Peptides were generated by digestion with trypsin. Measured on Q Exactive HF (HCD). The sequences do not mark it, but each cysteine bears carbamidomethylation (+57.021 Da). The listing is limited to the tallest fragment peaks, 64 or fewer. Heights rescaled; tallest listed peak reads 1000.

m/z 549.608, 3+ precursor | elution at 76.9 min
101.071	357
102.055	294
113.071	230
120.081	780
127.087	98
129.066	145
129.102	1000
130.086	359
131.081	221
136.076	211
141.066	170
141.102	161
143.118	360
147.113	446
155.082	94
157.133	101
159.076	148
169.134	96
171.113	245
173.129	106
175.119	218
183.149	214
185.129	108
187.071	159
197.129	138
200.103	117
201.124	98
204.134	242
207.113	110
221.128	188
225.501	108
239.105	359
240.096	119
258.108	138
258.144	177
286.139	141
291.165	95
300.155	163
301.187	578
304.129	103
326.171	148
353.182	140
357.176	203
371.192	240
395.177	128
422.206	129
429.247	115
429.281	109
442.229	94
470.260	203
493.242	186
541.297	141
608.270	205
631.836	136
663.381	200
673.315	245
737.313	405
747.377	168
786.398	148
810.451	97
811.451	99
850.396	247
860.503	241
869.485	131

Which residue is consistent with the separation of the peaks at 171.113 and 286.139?
Subtraction gives 115.026, which matches the residue mass of aspartate (D) (115.027).

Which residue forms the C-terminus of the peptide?
Lysine, K.

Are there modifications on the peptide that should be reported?
Yes, the peptide bears oxidation on M13.

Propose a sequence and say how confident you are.
* VADALAQQLEDAM(ox)QK [99%]

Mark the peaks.
147.113 y1 +K, 422.206 y3 +M(ox)Q, 493.242 y4 +A, 608.270 y5 +D, 737.313 y6 +E, 850.396 y7 +L, 171.113 b2 +VA, 286.139 b3 +D, 357.176 b4 +A, 470.260 b5 +L, 541.297 b6 +A, 129.102 y1-H2O, 130.086 y1-NH3, 429.247 y4-CH4SO, 673.315 y6-CH4SO, 786.398 y7-CH4SO, 143.118 a2, 258.144 a3, 258.108 int(ADA), 300.155 int(DAL), 353.182 int(QLE-H2O), 371.192 int(QLE), 101.071 Q immonium, 102.055 E immonium